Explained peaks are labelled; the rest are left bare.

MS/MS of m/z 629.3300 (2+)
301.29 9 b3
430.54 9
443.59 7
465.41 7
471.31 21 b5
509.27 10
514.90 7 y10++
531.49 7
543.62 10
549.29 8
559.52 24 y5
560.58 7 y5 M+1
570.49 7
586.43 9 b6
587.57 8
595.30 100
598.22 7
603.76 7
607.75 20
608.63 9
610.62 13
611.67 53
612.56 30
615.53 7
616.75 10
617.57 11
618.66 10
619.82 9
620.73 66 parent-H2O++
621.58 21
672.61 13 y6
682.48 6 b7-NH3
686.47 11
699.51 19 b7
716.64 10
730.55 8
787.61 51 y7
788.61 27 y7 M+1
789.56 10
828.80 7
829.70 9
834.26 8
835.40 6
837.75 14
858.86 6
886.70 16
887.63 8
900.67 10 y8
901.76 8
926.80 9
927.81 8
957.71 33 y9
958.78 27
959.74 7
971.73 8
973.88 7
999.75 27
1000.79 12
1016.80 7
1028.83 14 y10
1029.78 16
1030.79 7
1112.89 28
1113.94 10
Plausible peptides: {"NDAGLDIPALMK": "99%"}
Elemental formula: C54H92N14O18S
Theoretical neutral mass: 1256.6435 Da
Explained intensity: 32%
Cleavages seen: 6 of 11
Neutral mass: 1256.645 Da
Order not shown by the fragments: N1-D2, P8-K12

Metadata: Sampled organism(s): Selaginella moellendorffii. The sample: run type: fraction series; material: green tissue; extract: native protein extract, size exclusion chromatography; fraction: SEC fraction 05. The sample was digested using trypsin. Acquisition instrument: Orbitrap Fusion Lumos. Fragment m/z values are accurate only to about 0.5.